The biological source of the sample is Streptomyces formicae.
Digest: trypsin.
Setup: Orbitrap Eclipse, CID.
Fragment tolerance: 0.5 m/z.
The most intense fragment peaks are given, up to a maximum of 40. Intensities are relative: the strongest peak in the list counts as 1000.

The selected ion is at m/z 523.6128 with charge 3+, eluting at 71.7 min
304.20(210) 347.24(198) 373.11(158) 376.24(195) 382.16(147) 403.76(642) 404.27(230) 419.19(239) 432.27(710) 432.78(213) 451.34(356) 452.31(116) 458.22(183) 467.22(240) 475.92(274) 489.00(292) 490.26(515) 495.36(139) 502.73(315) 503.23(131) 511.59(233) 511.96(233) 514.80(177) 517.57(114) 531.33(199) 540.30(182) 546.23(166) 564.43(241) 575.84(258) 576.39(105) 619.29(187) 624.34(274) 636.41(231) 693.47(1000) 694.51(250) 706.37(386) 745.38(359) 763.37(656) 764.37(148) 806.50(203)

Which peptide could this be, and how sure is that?
(tmtpro)-AFIGLGSEADER (99%)

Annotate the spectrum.
y2: 304.20
b1: 376.24
y7++: 382.16
y3: 419.19
b6++: 432.27
y9++: 467.22
b7++: 475.92
y4: 490.26
a2: 495.36
b8-H2O++: 531.33
b8++: 540.30
b9++: 575.84
y5: 619.29
b10-H2O++: 624.34
b3: 636.41
b4: 693.47
b4 13C: 694.51
y6: 706.37
y7: 763.37
y7 13C: 764.37
b5: 806.50

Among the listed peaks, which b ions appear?
b1, b3, b4, b5, b6, b7, b8 and b9.

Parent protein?
DUF676 domain-containing protein (KY5_3666, A0A291QB45), residues 340 to 351.

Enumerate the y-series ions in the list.
y2, y3, y4, y5, y6, y7 and y9.

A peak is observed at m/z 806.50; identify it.
The peak at m/z 806.50 comes from b5, that is, the first 5 residues (AFIGL), charge 1+.